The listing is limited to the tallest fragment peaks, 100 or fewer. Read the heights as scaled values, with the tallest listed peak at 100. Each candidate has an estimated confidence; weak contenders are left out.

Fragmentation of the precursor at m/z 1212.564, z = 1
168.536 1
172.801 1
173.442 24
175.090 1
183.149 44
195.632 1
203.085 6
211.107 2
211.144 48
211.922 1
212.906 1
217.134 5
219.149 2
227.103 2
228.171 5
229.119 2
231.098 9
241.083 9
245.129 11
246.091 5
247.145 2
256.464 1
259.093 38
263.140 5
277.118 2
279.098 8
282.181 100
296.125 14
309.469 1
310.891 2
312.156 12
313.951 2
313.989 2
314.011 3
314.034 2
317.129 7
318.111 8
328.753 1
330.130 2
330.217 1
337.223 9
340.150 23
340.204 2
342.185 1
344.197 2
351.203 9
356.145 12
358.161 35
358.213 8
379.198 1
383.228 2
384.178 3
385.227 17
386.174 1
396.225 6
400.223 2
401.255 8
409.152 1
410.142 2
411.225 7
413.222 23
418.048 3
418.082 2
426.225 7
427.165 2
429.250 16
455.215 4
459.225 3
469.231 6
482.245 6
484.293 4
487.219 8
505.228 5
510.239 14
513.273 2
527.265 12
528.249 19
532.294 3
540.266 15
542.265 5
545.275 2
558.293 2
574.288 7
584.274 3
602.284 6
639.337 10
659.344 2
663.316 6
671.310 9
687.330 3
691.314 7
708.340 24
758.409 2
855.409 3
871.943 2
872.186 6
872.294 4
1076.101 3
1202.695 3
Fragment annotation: 296.125 -> y2, 427.165 -> y3, 708.340 -> y6, 855.409 -> y7, 259.093 -> b2, 358.161 -> b3, 505.228 -> b4, 602.284 -> b5, 409.152 -> y3-H2O, 691.314 -> y6-NH3, 584.274 -> b5-H2O, 231.098 -> a2, 574.288 -> a5
Sequence: EEVFPLAMNY
Confidence: secure, 99%
Calculated monoisotopic mass: 1211.5533 Da; Explained intensity: 19%; Cleavages seen: 6 of 9; Measured neutral mass: 1211.557 Da; Order not fixed by the main ion series: L6-A7, N9-Y10

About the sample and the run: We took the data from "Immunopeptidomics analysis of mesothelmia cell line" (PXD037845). The material is from Homo sapiens. No protease was added before measurement. The instrument used was Orbitrap Fusion.